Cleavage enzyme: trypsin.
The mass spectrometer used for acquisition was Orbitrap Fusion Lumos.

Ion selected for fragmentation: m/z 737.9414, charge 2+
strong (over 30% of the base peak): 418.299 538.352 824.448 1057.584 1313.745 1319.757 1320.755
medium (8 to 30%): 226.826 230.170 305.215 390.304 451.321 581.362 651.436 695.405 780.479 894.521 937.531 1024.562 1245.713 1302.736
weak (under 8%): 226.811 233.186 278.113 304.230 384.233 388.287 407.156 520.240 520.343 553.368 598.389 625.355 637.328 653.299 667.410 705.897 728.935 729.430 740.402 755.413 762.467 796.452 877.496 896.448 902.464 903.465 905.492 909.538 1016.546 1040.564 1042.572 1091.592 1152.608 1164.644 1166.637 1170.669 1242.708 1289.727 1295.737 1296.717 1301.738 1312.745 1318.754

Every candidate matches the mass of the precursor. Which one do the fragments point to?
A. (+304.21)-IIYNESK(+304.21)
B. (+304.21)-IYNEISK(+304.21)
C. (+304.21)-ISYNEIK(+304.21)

B, sequence (+304.21)-IYNEISK(+304.21).

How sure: 0.99
Fragment assignments:
- 418.299: b1
- 538.352: y2
- 824.448: b4
- 1057.584: y6
- 937.531: b5
- 390.304: a1
- 651.436: y3
- 451.321: y1
- 581.362: b2
- 305.215: cleaved tag
- 695.405: b3
- 894.521: y5
- 780.479: y4
- 1024.562: b6
- 796.452: a4
- 729.430: parent-NH3^2
- 909.538: a5
- 407.156: internal-YNE
- 553.368: a2
- 728.935: parent-H2O^2
- 762.467: y4-H2O
- 667.410: a3
- 877.496: y5-NH3
- 520.240: internal-YNEI
- 278.113: internal-YN
- 1040.564: y6-NH3
- 520.343: y2-H2O